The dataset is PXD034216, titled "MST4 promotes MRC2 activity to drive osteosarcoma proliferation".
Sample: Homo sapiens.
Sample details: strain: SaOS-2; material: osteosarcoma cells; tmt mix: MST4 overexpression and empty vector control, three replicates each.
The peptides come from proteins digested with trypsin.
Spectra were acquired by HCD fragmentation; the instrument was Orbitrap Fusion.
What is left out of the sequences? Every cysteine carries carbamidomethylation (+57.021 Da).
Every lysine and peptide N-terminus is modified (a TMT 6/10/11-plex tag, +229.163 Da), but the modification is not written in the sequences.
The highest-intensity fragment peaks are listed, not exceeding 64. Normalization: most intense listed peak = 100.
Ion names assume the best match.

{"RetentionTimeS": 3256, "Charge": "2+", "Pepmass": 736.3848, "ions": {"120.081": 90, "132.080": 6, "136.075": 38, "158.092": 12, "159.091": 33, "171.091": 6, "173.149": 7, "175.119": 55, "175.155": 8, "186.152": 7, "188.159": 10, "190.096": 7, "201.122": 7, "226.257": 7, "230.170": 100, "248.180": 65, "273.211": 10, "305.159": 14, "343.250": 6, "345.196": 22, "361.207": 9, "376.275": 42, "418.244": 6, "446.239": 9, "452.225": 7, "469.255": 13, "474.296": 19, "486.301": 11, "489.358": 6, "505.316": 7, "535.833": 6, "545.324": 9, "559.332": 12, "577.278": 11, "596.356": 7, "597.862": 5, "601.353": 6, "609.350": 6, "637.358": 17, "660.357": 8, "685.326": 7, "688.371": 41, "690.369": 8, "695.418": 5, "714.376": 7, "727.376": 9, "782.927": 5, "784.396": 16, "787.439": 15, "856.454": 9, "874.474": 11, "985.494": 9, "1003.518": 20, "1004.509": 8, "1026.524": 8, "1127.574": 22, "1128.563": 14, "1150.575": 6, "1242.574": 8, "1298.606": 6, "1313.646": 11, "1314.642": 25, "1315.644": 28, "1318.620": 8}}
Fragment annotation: 175.119 y1 +R, 469.255 y3 +FF, 685.326 y5 +SE, 784.396 y6 +V, 1026.524 y8 +LE, 1127.574 y9 +T, 345.196 b1 +D, 446.239 b2 +T, 559.332 b3 +L, 688.371 b4 +E, 787.439 b5 +V, 874.474 b6 +S, 1003.518 b7 +E, 1150.575 b8 +F, 158.092 y1-NH3, 305.159 y2-NH3, 452.225 y3-NH3, 856.454 b6-H2O, 985.494 b7-H2O, 418.244 a2, 727.376 precursor-H2O²⁺, 120.081 F immonium, 230.170 cleaved tag
Ranked matches: {"DTLEVSEFFR": 0.99}
Modified residues: only the fixed ones
Formula: C64[13C]4H103N14[15N]O21
Cleavages seen: 9 of 9
Taxon: Homo sapiens
Observed mass: 1470.755 Da
Order not shown by the fragments: none